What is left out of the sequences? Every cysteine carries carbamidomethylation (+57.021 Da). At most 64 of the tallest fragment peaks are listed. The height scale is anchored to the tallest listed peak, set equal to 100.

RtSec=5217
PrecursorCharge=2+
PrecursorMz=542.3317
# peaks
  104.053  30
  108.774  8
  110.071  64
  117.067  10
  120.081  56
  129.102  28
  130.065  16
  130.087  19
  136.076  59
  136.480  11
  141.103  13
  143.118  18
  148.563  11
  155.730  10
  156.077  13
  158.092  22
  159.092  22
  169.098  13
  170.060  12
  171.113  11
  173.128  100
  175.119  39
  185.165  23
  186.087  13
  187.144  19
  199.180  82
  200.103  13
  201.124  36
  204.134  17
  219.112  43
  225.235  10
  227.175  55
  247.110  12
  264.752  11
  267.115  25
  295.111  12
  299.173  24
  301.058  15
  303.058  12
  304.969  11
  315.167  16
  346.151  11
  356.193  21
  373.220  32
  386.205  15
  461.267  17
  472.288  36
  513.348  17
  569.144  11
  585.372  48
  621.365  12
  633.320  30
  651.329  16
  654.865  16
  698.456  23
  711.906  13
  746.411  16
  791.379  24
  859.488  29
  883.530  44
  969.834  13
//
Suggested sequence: SINALLVPTR - confident
Mods: none | Bonds covered: 7 of 9 | Cleavage: one end was not made by the enzyme
Fragment matches: 158.092 -> y1-17 | 173.128 -> a2 | 175.119 -> y1 | 201.124 -> b2 | 299.173 -> internal INA | 315.167 -> b3 | 356.193 -> y3-17 | 373.220 -> y3 | 386.205 -> b4 | 472.288 -> y4 | 585.372 -> y5 | 698.456 -> y6 | 883.530 -> y8

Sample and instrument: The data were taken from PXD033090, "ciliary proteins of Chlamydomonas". Species sampled: Chlamydomonas reinhardtii. The sample: strain: 21gr (CC-1690, mt+); genotype: wild type; material: cilia. Proteins were digested with trypsin. Note that the data were acquired on Q Exactive HF with HCD fragmentation.